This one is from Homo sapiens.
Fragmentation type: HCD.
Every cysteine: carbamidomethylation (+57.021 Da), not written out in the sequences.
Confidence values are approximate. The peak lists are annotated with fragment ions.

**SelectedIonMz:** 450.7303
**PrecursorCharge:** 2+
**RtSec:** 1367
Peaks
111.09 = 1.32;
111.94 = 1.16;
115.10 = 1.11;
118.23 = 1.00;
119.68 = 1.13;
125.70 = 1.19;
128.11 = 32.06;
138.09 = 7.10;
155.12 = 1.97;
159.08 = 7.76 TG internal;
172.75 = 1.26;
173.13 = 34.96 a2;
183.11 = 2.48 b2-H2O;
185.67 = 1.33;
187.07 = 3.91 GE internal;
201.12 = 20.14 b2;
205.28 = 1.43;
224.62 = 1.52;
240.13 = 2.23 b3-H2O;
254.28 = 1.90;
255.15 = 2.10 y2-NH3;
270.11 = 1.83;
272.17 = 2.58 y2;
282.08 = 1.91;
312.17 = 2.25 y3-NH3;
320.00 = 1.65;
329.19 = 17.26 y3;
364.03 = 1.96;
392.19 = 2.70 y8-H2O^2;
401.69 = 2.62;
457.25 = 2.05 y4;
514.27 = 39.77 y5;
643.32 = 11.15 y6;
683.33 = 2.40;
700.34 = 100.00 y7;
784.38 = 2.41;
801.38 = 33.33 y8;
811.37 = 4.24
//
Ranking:
1) VTGEGQGPR, 99%
PTMs: none | Molecular formula: C36H61N13O14 | Explained intensity: 79% | Protein: Interleukin-9 receptor (IL9R, Q01113) | Protein positions: 42-50 | Organism: Homo sapiens | Order not fixed by the main ion series: P8-R9